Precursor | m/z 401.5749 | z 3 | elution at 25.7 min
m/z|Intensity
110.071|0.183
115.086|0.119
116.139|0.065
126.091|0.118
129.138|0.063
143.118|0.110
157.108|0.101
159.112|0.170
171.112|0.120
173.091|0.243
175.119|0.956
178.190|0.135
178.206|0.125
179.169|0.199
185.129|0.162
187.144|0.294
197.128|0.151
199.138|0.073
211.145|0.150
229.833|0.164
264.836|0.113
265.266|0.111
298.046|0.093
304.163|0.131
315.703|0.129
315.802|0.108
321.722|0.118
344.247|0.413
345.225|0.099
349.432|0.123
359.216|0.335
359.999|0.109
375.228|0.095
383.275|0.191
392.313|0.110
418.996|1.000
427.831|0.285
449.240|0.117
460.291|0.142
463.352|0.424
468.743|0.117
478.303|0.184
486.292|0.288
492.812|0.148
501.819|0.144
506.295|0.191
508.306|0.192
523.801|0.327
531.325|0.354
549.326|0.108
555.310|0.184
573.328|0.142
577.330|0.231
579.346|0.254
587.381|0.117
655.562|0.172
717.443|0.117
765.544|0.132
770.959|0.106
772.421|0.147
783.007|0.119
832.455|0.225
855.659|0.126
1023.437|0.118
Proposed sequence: K[Dimethyl]TLDSVAK[Dimethyl]ER
Estimated confidence: highly likely
Runners-up: none
Modified residues: dimethylation on K1 and dimethylation on K8
Chemical formula: C52H95N15O17
Calculated monoisotopic mass: 1201.7030 Da
Precursor error: -0.1 ppm
Intensity explained: 29%
Bond coverage: 8 of 9
Source protein: Prelamin-A/C (Lmna, P48678)
Protein positions: 90-99
Species: Mus musculus
Residues whose order the peaks leave open: T2-L3
Annotation: 175.119 y1, 304.163 y2, 460.291 y3, 531.325 y4, 315.703 y5++, 359.216 y6++, 832.455 y7, 523.801 y9++, 486.292 b4, 573.328 b5, 157.108 y1-H2O, 555.310 b5-H2O, 506.295 b9-NH3++, 129.138 a1

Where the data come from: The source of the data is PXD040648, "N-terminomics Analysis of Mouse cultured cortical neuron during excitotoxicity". Sample origin: Mus musculus. Sample conditions: strain: C57BL/6; material: primary cortical neurons (embryonic, 7 days in vitro); medium: neurobasal medium with B27; extract: N-terminal peptide enrichment (TAILS); fraction: fraction 2. The enzyme used for digestion was trypsin. Spectra from LTQ Orbitrap, fragmentation method HCD.